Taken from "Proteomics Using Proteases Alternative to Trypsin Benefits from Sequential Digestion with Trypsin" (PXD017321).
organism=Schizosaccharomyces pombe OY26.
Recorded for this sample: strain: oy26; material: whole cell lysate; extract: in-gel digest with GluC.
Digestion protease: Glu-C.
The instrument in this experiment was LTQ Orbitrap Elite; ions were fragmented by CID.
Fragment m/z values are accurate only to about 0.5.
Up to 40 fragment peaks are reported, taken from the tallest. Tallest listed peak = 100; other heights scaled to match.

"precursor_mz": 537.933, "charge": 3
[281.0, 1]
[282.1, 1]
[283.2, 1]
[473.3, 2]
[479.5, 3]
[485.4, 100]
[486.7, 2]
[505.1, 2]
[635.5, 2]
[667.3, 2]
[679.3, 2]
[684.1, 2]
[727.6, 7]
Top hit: SAPSSTKPAPDAKEPE, 90%
Mods: none | Theoretical neutral mass: 1610.7788 Da | Intensity explained: 85% | Bond coverage: 2 of 15 | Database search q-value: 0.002 | Protein match: Probable dihydrolipoyllysine-residue succinyltransferase component of 2-oxoglutarate dehydrogenase complex, mitochondrial (kgd2, O94681) | Residues: 171-186 | Taxon: Schizosaccharomyces pombe | Neutral mass: 1610.777 Da | Residues whose order the peaks leave open: S1-A2, P3-S4, S5-E16
Annotation:
  635.5 y12 2+
  727.6 y14 2+
  485.4 y14 3+